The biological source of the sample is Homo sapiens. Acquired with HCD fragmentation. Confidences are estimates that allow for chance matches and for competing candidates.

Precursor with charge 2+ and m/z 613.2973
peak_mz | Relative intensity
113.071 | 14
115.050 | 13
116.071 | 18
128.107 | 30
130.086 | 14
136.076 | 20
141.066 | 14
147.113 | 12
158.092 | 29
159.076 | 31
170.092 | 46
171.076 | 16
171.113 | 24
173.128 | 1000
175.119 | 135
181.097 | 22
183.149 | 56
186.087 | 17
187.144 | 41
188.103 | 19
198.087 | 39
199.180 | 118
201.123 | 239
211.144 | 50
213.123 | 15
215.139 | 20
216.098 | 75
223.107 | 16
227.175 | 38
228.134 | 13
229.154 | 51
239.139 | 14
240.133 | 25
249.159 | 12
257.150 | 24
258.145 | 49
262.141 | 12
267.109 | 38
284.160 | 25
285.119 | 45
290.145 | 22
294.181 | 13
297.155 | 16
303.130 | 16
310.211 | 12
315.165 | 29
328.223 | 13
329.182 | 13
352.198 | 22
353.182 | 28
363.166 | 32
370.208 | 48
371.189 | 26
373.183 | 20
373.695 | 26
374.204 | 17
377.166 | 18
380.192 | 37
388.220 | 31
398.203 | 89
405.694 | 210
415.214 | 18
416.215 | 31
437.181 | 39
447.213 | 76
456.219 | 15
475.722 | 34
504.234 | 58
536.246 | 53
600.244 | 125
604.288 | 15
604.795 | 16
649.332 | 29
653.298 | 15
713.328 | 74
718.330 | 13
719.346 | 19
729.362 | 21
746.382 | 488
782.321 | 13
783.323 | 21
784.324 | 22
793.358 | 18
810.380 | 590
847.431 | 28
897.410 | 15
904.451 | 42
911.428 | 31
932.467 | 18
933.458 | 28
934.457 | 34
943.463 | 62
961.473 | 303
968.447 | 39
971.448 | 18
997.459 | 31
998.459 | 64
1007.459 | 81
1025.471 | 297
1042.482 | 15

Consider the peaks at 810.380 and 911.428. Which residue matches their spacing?
Spacing 101.048 -> threonine (T), residue mass 101.048.

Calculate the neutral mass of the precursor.
Mass (neutral) 1224.580 Da, computed as (m/z − 1.00728) × 2.

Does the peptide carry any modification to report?
Yes, the peptide bears oxidation on M9.

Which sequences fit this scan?
1) SLGGTPLYM(ox)DR (99%)

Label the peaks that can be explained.
115.050 [internal-GG], 136.076 [immonium Y], 141.066 [internal-GT-H2O], 158.092 [y1-NH3], 159.076 [internal-GT], 171.113 [internal-LG], 173.128 [a2], 175.119 [y1], 183.149 [internal-PL-CO], 198.087 [internal-GGT-H2O], 201.123 [b2], 211.144 [internal-PL], 216.098 [internal-GGT], 228.134 [internal-LGG], 240.133 [b3-H2O], 258.145 [b3], 290.145 [y2], 297.155 [b4-H2O], 315.165 [b4], 329.182 [internal-LGGT], 373.183 [y3-CH4SO], 373.695 [y6-CH4SO++], 374.204 [internal-PLY], 388.220 [a5], 398.203 [b5-H2O], 405.694 [y6++], 416.215 [b5], 437.181 [y3], 447.213 [y7-H2O++], 456.219 [y7++], 475.722 [y8-H2O++], 504.234 [y9-H2O++], 536.246 [y4-CH4SO], 600.244 [y4], 604.288 [prec-H2O++], 604.795 [prec-H2O++ iso1], 649.332 [y5-CH4SO], 713.328 [y5], 746.382 [y6-CH4SO], 793.358 [y6-NH3], 810.380 [y6], 847.431 [y7-CH4SO], 904.451 [y8-CH4SO], 911.428 [y7], 961.473 [y9-CH4SO], 968.447 [y8], 1007.459 [y9-H2O], 1025.471 [y9]